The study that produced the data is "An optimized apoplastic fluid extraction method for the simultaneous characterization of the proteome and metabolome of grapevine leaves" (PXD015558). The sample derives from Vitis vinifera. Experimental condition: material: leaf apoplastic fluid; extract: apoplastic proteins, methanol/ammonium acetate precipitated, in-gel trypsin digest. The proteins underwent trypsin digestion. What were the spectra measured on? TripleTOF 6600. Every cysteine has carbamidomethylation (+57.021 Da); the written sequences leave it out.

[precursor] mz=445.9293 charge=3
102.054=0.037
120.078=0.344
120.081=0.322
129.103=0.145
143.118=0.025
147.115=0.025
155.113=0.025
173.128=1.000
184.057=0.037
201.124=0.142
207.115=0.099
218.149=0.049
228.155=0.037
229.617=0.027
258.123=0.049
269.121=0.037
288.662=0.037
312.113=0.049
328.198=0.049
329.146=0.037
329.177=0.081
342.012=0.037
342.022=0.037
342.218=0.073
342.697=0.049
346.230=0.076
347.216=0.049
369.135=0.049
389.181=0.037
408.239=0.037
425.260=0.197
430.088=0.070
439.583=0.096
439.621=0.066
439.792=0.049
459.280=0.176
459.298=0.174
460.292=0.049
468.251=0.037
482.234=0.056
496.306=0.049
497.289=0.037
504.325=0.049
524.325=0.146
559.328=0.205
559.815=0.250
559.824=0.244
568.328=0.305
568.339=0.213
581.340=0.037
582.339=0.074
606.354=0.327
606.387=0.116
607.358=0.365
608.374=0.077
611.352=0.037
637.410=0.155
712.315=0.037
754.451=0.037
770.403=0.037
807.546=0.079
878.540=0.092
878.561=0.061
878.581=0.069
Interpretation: TVQEAGLLVHLR
ID confidence: near certain
Modified residues: none
Monoisotopic mass: 1334.7670 Da
Precursor mass error: -0.7 ppm
Explained intensity: 43%
Residues the ladder does not order: T1-V2, G6-L7, H10-L11
Fragment ions: 102.054 is E immonium; 173.128 is a2; 201.124 is b2; 329.146 is int. QEA; 329.177 is b3; 408.239 is y3-NH3; 425.260 is y3; 439.792 is y8²⁺; 524.325 is y4; 559.328 is y10-H2O²⁺; 559.815 is y10-NH3²⁺; 559.824 is y10-H2O²⁺ isotope; 568.328 is y10²⁺; 581.340 is b11²⁺; 637.410 is y5; 807.546 is y7; 878.561 is y8